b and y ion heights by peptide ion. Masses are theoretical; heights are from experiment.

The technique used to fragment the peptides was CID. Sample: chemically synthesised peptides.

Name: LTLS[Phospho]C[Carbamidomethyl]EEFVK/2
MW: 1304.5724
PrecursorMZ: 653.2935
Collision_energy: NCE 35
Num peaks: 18
215.139 19 b2
246.181 24 y2
326.171 9 y5^2
328.223 4 b3
393.250 47 y3
406.186 4 y6^2
495.221 16 b4
522.292 93 y4
546.228 100 y8^2
596.751 42 y9^2
784.295 15 b6
811.365 41 y6
913.337 17 b7
978.364 57 y7
1060.406 11 b8
1091.448 51 y8
1159.474 22 b9
1192.496 11 y9

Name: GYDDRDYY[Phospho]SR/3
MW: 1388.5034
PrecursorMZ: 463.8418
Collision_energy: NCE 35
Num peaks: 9
221.092 6 b2
262.151 1 y2
334.626 1 y4^2
336.119 1 b3
443.172 5 b7^2
505.181 4 y3
527.703 7 y7^2
585.217 100 y8^2
668.244 1 y4

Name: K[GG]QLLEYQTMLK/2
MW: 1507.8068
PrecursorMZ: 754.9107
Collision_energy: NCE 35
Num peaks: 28
260.197 7 y2
310.675 1 y5^2
371.204 19 b2
391.237 4 y3
392.207 2 y6^2
445.243 2 b6^2
484.288 32 b3
492.285 20 y4
509.272 3 b7^2
513.270 2 y8^2
559.796 4 b8^2
569.812 5 y9^2
597.372 31 b4
620.344 14 y5
625.316 8 b9^2
633.842 5 y10^2
681.858 8 b10^2
726.414 52 b5
783.407 44 y6
889.478 12 b6
912.450 54 y7
1017.536 15 b7
1025.534 70 y8
1118.584 7 b8
1138.618 100 y9
1249.625 14 b9
1266.676 9 y10
1362.709 11 b10

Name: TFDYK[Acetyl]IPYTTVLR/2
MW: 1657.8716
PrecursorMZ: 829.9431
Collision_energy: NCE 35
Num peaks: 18
364.150 3 b3
488.319 3 y4
527.214 2 b4
589.367 2 y5
648.372 3 y10^2
697.319 14 b5
705.885 2 y11^2
752.430 1 y6
810.403 42 b6
849.483 100 y7
962.567 26 y8
1070.519 1 b8
1132.672 10 y9
1171.567 1 b9
1295.736 1 y10
1371.683 1 b11
1410.763 2 y11
1484.767 1 b12

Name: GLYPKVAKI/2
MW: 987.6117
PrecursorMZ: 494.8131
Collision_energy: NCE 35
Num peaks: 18
171.113 5 b2
260.197 8 y2
279.702 3 y5^2
328.229 8 y6^2
331.234 3 y3
334.176 14 b3
409.760 80 y7^2
429.266 8 b8^2
430.302 9 y4
431.229 2 b4
466.302 4 y8^2
558.397 6 y5
559.324 5 b5
655.450 100 y6
658.392 5 b6
729.429 14 b7
818.513 18 y7
857.524 13 b8